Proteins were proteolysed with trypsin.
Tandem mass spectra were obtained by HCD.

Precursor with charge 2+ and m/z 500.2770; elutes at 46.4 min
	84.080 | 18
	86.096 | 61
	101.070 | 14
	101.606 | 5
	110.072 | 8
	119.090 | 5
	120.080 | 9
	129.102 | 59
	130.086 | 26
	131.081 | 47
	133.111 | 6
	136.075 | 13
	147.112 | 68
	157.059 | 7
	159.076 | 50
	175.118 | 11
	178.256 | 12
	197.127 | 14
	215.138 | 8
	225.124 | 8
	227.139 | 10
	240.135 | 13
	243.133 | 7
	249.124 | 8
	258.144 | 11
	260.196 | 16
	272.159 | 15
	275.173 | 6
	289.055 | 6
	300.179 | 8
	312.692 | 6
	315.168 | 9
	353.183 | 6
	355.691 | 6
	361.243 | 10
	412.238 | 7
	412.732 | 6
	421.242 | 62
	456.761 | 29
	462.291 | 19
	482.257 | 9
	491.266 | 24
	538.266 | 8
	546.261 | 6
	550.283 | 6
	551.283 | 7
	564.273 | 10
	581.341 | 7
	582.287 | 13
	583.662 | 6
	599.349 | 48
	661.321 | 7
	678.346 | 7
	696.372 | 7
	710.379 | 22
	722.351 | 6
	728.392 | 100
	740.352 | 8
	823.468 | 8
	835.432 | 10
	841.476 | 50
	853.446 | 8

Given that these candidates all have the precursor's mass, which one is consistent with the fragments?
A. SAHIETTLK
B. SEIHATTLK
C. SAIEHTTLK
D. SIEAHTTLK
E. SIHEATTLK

Candidate C. Matched ions (b and y): 11 for A, 8 for B, 15 for C, 10 for D and 8 for E.

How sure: 0.99
Ion assignments: 728.392 = y(6), 147.112 = y(1), 421.242 = y(7)++, 86.096 = imm L/I, 129.102 = y(1)-H2O, 159.076 = b(2), 841.476 = y(7), 599.349 = y(5), 131.081 = a(2), 456.761 = y(8)++, 130.086 = y(1)-NH3, 491.266 = precursor-H2O++, 710.379 = y(6)-H2O, 462.291 = y(4), 84.080 = imm K-NH3, 260.196 = y(2), 272.159 = b(3), 197.127 = int(TL-H2O), 361.243 = y(3), 835.432 = b(8)-H2O, 215.138 = int(TL), 740.352 = b(7), 300.179 = y(5)++, 110.072 = imm H, 823.468 = y(7)-H2O, 538.266 = b(5), 853.446 = b(8), 225.124 = int(IE-H2O), 243.133 = int(IE), 412.238 = y(7)-H2O++, 581.341 = y(5)-H2O, 412.732 = y(7)-NH3++, 722.351 = b(7)-H2O, 355.691 = y(6)-H2O++